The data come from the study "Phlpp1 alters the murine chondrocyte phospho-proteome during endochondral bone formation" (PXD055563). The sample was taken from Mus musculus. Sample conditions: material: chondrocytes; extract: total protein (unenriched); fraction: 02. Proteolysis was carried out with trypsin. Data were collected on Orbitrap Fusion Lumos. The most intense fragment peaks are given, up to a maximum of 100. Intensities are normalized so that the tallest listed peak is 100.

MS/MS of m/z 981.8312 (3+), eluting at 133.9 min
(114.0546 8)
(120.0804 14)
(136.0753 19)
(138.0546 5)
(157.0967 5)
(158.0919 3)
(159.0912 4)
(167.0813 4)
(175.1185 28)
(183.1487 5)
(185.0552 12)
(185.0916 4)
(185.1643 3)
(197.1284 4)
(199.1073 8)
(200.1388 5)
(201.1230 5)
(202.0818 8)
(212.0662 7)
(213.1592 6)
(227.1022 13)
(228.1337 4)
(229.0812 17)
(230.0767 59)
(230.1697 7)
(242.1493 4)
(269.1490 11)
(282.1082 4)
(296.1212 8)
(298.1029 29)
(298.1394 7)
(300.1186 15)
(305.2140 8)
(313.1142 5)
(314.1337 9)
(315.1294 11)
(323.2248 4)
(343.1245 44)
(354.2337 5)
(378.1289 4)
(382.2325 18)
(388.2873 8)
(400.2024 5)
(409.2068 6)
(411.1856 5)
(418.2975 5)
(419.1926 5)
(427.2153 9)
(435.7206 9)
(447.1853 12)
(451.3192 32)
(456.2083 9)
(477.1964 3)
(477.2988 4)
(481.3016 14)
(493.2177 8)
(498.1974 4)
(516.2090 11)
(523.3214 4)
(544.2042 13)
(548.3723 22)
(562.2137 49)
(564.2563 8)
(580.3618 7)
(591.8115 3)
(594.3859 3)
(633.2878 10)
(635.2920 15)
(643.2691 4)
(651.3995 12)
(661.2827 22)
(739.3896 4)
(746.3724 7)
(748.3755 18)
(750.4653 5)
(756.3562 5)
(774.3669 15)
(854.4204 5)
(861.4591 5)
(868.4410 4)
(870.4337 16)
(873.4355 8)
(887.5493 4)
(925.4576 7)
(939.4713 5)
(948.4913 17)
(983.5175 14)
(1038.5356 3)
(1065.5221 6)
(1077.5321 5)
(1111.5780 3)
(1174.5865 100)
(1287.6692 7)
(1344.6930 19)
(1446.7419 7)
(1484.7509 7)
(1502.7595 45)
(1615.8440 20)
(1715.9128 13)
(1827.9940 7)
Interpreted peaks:
ion	m/z
b1	114.0546
F immonium	120.0804
y1-NH3	158.0919
y1	175.1185
b2	229.0812
PSD-H2O internal	282.1082
PES-H2O internal	296.1212
PSD internal	300.1186
PES internal	314.1337
a3	315.1294
b3	343.1245
DFD internal	378.1289
LPES internal	427.2153
PSDF internal	447.1853
b4	456.2083
DFDV internal	477.1964
y4	493.2177
PSDFD internal	562.2137
y5	564.2563
y6	635.2920
PSDFDV internal	661.2827
y7	748.3755
y8	861.4591
y9	948.4913
y10	1077.5321
y11	1174.5865
y12	1287.6692
y13	1344.6930
y15-H2O	1484.7509
y15	1502.7595
y16	1615.8440
y18	1827.9940
First choice: [+42.0106]-ADNLPSDFDVIVIGTGLPESIIAAAC[+57.0215]SR
Reliability: high, 99%
PTMs: acetylation on the N-terminus and carbamidomethylation on C26 | Chemical formula: C128H207N33O44S | Mass error: +0.8 ppm | Bonds covered: 18 of 27 | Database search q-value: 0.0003 | Organism: Mus musculus | Stretches of unproven order: P5-V10, I11-V12, G14-T15, A25-S27